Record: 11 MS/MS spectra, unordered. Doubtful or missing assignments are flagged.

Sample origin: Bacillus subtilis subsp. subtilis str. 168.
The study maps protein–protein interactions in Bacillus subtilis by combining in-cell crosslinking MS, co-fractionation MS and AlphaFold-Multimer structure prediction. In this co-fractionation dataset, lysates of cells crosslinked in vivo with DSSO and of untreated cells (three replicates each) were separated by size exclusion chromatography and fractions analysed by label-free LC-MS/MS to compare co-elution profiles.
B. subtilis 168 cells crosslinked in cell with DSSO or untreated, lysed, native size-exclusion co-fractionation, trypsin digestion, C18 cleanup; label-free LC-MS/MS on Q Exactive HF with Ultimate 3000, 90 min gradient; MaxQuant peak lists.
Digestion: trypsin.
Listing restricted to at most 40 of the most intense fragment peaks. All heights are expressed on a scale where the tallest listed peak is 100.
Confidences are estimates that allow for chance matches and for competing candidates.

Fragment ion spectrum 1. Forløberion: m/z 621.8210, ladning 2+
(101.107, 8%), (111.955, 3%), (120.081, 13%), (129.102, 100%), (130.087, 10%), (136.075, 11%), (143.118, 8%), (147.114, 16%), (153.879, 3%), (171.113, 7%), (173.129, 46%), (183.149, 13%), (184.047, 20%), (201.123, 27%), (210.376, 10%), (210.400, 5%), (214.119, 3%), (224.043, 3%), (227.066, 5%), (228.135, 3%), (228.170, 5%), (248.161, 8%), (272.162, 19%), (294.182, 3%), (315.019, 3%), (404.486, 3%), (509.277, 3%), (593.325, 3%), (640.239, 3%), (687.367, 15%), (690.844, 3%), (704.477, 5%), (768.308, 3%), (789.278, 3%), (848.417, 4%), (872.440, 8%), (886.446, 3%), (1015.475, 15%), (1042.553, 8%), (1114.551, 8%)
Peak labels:
* 101.107 = a1
* 120.081 = immonium F
* 129.102 = y1-H2O
* 130.087 = y1-NH3
* 136.075 = immonium Y
* 147.114 = y1
* 228.170 = b2
* 248.161 = y2
* 509.277 = y4
* 848.417 = b7
* 886.446 = y7
* 1015.475 = y8
* 1114.551 = y9
Best match: KVEE[Methyl]AYNFTK
Chance of being right: 0.75
Competing matches: KVE[Methyl]EAYNFTK (0.10)
Source protein: Small ribosomal subunit protein uS2 (rpsB, P21464); Position in protein: 49-58; Protein's organism: Bacillus subtilis; Observed mass: 1241.627 Da

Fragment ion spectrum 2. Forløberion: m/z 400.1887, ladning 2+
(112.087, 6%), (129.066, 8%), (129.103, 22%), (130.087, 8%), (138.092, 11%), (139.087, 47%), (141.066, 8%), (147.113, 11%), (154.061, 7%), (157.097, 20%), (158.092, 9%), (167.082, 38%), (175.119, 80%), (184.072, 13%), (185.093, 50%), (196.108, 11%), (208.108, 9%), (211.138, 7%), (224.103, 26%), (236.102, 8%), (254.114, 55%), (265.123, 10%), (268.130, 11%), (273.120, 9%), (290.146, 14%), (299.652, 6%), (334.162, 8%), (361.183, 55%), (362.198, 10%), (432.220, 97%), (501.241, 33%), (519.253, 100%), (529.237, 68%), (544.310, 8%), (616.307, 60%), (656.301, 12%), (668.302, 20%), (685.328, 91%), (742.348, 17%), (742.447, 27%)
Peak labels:
* 112.087 = immonium R-NH3
* 139.087 = S[Dehydrated]P-CO internal
* 157.097 = PS-CO internal
* 158.092 = y1-NH3
* 167.082 = S[Dehydrated]P internal
* 175.119 = y1
* 184.072 = b3
* 185.093 = PS internal
* 224.103 = GS[Dehydrated]P internal
* 236.102 = S[Dehydrated]PS-H2O internal
* 254.114 = S[Dehydrated]PS internal
* 273.120 = y2-NH3
* 290.146 = y2
* 299.652 = y6-H2O²⁺
* 334.162 = y7-H2O²⁺
* 361.183 = y3
* 432.220 = y4
* 501.241 = y5-H2O
* 519.253 = y5
* 616.307 = y6
* 668.302 = y7-NH3
* 685.328 = y7
* 742.348 = y8
Best match: GGS[Dehydrated]PSAADR
Chance of being right: 0.90
Share of listed intensity explained: 78%; Cleavages seen: 8 of 8; Source protein: ATP-dependent 6-phosphofructokinase (pfkA, O34529); Position in protein: 253-261; Protein's organism: Bacillus subtilis; Observed mass: 798.363 Da

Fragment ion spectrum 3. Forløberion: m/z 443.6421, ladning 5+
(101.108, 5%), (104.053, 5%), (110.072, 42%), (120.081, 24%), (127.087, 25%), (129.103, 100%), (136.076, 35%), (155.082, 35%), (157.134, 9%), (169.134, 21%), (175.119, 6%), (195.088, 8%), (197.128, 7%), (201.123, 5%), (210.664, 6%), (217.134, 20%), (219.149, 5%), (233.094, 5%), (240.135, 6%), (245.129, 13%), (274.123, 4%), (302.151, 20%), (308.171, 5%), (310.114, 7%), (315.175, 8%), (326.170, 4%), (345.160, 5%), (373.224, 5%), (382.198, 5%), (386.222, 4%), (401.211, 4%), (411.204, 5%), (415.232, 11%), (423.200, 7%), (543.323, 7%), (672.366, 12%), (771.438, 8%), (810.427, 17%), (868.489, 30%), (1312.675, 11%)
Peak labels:
* 101.108 = a1
* 104.053 = immonium M
* 110.072 = immonium H
* 127.087 = b3³⁺
* 175.119 = y1
* 326.170 = PVE internal
* 386.222 = y6²⁺
* 415.232 = y3
* 543.323 = y4
* 672.366 = y5
* 771.438 = y6
* 868.489 = y7
Best match: KIHINMHGSSGALPVEKPE[Methyl]R
Chance of being right: 0.35
Observed mass: 2213.174 Da

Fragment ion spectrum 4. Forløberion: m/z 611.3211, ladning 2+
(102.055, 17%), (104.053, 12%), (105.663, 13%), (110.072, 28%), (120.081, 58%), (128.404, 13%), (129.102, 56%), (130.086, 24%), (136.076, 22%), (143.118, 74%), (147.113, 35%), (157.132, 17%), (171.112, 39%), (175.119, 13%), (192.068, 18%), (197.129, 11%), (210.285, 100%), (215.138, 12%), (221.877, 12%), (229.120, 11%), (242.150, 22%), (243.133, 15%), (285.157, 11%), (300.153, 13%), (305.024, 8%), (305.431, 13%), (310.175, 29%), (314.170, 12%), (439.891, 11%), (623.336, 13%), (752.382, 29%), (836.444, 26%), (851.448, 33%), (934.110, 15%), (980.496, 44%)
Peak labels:
* 102.055 = immonium E
* 129.102 = y1-H2O
* 130.086 = y1-NH3
* 136.076 = immonium Y
* 147.113 = y1
* 242.150 = b3
* 300.153 = GIE internal
* 310.175 = y2
* 314.170 = GIE[Methyl] internal
* 623.336 = y5
* 752.382 = y6
* 851.448 = y7
* 980.496 = y8
Best match: AGIEVEGIE[Methyl]YK
Chance of being right: 0.85
Share of listed intensity explained: 40%; Cleavages seen: 6 of 10; Source protein: Phenylalanine--tRNA ligase beta subunit (pheT, P17922); Position in protein: 29-39; Protein's organism: Bacillus subtilis; Observed mass: 1220.628 Da

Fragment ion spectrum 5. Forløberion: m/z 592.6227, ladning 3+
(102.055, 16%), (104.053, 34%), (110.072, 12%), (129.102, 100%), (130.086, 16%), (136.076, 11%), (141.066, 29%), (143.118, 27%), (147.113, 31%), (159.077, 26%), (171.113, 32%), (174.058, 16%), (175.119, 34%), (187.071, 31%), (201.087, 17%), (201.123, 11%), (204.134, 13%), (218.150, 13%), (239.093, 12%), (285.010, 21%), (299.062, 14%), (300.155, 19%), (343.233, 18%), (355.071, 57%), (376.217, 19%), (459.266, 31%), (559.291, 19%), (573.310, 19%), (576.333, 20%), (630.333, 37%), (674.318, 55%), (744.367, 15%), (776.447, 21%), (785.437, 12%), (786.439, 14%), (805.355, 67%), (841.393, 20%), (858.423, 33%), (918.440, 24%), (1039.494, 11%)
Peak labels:
* 104.053 = immonium M
* 175.119 = y1
* 459.266 = y4
* 559.291 = b5
* 573.310 = y5
* 630.333 = y6
* 674.318 = b6
* 744.367 = y7
* 805.355 = b7
* 841.393 = y8-NH3
* 858.423 = y8
* 918.440 = b8
Best match: KGE[Methyl]MVDMINNGNGQVR
Chance of being right: 0.80
Observed mass: 1774.846 Da

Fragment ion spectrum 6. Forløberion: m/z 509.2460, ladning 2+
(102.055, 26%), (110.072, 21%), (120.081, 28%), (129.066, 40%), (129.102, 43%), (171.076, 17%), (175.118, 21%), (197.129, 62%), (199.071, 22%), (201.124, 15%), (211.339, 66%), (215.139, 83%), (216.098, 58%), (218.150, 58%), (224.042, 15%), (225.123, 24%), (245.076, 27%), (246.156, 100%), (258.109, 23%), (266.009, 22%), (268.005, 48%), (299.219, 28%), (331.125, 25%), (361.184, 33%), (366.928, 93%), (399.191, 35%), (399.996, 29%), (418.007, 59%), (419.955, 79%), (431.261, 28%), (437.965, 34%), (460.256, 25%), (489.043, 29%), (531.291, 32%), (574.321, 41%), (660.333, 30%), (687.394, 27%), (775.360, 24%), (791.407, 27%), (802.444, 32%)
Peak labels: -
Best match: no peptide assigned
Observed mass: 1016.477 Da

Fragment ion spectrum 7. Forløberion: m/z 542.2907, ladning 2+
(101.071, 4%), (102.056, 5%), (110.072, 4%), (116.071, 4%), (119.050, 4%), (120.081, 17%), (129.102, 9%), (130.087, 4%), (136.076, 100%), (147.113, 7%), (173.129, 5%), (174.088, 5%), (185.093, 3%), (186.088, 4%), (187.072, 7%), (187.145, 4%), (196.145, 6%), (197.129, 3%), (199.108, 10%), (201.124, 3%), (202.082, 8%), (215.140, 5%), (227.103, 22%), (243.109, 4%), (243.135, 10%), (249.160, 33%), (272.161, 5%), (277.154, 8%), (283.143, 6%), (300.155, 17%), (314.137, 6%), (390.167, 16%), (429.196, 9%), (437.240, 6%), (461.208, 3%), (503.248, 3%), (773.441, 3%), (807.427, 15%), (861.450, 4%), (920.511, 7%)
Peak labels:
* 101.071 = immonium Q
* 102.056 = immonium E
* 120.081 = immonium F
* 129.102 = y1-H2O
* 130.087 = y1-NH3
* 136.076 = immonium Y
* 147.113 = y1
* 215.140 = LE-CO internal
* 243.135 = LE internal
* 249.160 = a2
* 272.161 = y2-H2O
* 277.154 = b2
* 437.240 = y3
* 807.427 = y6
* 920.511 = y7
Best match: YLEQIFE[Methyl]K
Chance of being right: 0.90
Share of listed intensity explained: 59%; Cleavages seen: 4 of 7; Source protein: Oxygen-independent coproporphyrinogen-III oxidase-like protein HemZ (hemZ, Q796V8); Position in protein: 489-496; Protein's organism: Bacillus subtilis; Observed mass: 1082.567 Da

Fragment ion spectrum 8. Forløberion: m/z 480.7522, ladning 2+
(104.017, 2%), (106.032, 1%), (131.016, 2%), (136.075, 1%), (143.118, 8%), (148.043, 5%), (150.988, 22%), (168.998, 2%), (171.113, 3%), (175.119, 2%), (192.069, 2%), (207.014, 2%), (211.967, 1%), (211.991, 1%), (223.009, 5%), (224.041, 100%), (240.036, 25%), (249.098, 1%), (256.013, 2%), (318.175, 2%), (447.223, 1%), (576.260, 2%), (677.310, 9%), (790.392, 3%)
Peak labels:
* 143.118 = a2
* 171.113 = b2
* 175.119 = y1
* 318.175 = y2
* 447.223 = y3
* 576.260 = y4
* 677.310 = y5
* 790.392 = y6
Best match: GLITEEE[Methyl]R
Chance of being right: 0.70
Competing matches: GLITEE[Methyl]ER (0.05)
Observed mass: 959.490 Da

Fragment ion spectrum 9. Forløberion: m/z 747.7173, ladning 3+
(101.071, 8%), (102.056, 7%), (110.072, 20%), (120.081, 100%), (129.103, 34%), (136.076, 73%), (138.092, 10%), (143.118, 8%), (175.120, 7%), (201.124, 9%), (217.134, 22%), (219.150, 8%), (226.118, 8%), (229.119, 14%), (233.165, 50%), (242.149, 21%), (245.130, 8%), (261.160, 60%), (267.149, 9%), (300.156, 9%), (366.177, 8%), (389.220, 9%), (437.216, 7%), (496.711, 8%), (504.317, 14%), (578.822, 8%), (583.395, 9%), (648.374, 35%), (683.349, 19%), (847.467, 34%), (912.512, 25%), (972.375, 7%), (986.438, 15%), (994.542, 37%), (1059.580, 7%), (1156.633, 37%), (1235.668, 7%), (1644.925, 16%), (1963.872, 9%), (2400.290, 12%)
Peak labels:
* 102.056 = a1
* 110.072 = immonium H
* 120.081 = immonium F
* 175.120 = y1
* 366.177 = b3
* 437.216 = b4
* 578.822 = y10²⁺
* 583.395 = y5
* 683.349 = b6
* 912.512 = y8
* 986.438 = b9
* 1059.580 = y9
* 1156.633 = y10
Best match: EHVAFVMGDVPFGEE[Methyl]PVLVR
Chance of being right: 0.20
Competing matches: EHVAFVMGDVPFGE[Methyl]EPVLVR (0.20)
Observed mass: 2240.130 Da

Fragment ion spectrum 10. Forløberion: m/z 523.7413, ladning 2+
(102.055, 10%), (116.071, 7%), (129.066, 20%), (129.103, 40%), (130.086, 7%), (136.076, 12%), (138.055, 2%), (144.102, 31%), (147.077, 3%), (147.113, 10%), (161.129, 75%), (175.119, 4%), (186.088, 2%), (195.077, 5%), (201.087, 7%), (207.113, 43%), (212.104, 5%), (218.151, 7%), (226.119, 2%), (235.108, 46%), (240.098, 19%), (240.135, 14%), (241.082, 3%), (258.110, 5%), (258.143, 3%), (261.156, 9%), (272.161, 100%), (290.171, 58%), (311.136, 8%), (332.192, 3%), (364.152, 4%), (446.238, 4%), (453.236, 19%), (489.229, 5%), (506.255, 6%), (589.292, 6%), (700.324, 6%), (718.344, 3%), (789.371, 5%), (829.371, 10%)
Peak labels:
* 102.055 = a1
* 129.103 = y1-H2O
* 130.086 = y1-NH3
* 147.113 = y1
* 240.098 = b2-H2O
* 241.082 = b2-NH3
* 258.110 = b2
* 261.156 = y2
* 311.136 = b3-H2O
* 332.192 = y3
* 446.238 = y4
* 589.292 = y5
* 700.324 = y6-H2O
* 718.344 = y6
* 789.371 = y7
Best match: EQAEE[Methyl]NANK
Chance of being right: 0.85
Share of listed intensity explained: 22%; Cleavages seen: 7 of 8; Source protein: ATP-dependent protease ATPase subunit ClpY (clpY, P39778); Position in protein: 123-131; Protein's organism: Bacillus subtilis; Observed mass: 1045.468 Da

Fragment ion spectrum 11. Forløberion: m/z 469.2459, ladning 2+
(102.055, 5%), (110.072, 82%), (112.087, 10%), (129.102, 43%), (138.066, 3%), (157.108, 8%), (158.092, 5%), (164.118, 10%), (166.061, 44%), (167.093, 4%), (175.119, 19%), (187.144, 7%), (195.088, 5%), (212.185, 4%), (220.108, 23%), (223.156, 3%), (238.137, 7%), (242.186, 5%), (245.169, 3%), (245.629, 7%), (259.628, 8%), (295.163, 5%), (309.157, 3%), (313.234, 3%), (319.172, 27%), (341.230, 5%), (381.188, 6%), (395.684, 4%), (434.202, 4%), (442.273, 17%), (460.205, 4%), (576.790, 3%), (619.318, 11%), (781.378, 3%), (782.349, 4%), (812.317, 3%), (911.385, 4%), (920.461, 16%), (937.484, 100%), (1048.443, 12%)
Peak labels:
* 112.087 = immonium R-NH3
* 157.108 = y1-H2O
* 158.092 = y1-NH3
* 175.119 = y1
* 319.172 = y3
* 434.202 = y4
* 619.318 = b5
* 781.378 = y7
* 937.484 = precursor
Best match: RIYAN[Deamidated]GSR
Chance of being right: 0.75
Observed mass: 936.477 Da